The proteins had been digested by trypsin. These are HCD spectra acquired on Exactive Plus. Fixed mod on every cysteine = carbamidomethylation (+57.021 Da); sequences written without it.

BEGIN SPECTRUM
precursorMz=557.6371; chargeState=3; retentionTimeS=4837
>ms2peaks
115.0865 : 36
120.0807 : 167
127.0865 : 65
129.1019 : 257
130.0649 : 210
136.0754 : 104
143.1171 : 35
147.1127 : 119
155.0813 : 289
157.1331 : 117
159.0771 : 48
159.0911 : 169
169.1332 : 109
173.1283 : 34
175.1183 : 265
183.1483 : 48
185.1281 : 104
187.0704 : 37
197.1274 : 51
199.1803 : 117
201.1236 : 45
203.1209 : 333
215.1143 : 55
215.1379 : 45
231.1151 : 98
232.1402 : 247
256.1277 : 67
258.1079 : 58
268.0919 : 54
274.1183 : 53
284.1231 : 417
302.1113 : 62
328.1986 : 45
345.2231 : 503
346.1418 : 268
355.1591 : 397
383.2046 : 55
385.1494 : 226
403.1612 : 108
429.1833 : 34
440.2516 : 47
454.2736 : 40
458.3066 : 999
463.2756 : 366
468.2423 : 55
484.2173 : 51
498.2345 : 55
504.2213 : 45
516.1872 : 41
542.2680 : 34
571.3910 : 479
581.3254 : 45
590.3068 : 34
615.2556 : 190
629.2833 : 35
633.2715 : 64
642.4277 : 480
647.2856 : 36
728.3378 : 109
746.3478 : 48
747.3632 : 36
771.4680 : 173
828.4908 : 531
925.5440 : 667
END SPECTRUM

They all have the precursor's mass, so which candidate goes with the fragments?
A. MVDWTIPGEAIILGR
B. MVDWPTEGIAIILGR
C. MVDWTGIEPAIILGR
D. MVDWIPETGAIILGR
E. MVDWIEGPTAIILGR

A, i.e. MVDWTIPGEAIILGR.

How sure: 0.99
Fragment ions: 458.3066 -> y4, 925.5440 -> y9, 828.4908 -> y8, 345.2231 -> y3, 642.4277 -> y6, 571.3910 -> y5, 284.1231 -> int PGE, 355.1591 -> int PGEA, 463.2756 -> y9^2, 203.1209 -> a2, 155.0813 -> int PG, 346.1418 -> b3, 175.1183 -> y1, 232.1402 -> y2, 385.1494 -> int DWT-H2O, 615.2556 -> b5-H2O, 771.4680 -> y7, 159.0911 -> immonium W, 157.1331 -> int AI-CO, 728.3378 -> b6-H2O, 403.1612 -> int DWT, 185.1281 -> int AI, 231.1151 -> b2, 127.0865 -> int PG-CO, 633.2715 -> b5, 302.1113 -> int DW, 258.1079 -> int GEA, 215.1143 -> y2-NH3, 468.2423 -> int PGEAI, 274.1183 -> int DW-CO, 197.1274 -> int TI-H2O, 746.3478 -> b6, 159.0771 -> int GE-CO, 328.1986 -> y3-NH3, 581.3254 -> int PGEAII, 215.1379 -> int TI, 454.2736 -> y9-H2O^2, 187.0704 -> int GE